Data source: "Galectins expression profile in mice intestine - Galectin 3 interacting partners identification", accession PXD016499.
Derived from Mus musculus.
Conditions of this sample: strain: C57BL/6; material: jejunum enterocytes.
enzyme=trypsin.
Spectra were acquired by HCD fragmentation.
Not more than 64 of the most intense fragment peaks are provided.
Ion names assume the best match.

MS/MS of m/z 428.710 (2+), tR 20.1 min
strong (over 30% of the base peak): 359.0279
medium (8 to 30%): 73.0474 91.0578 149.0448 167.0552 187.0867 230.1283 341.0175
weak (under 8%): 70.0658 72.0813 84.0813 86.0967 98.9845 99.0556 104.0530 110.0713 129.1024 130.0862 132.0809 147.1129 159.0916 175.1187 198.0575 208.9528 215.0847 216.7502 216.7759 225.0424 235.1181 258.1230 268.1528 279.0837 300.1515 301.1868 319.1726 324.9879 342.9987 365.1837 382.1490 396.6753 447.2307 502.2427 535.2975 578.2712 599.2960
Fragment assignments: 147.1129 [y1 +K]; 365.1837 [y3 +M[Oxidation]A]; 502.2427 [y4 +H]; 599.2960 [y5 +P]; 300.1515 [y5^2]; 258.1230 [b2 +AW]; 129.1024 [y1-H2O]; 130.0862 [y1-NH3]; 301.1868 [y3-CH4SO]; 535.2975 [y5-CH4SO]; 268.1528 [y5-CH4SO^2]; 230.1283 [a2]; 70.0658 [imm. P]; 84.0813 [imm. K-NH3]; 104.0530 [imm. M]; 110.0713 [imm. H]; 159.0916 [imm. W]
Shortlist:
- AWPHM[Oxidation]AK, probability 90%
Calculated monoisotopic mass: 855.4061 Da | Cleavages seen: 4 of 6 | Source protein: Triokinase/FMN cyclase (Tkfc, Q8VC30) | Taxon: Mus musculus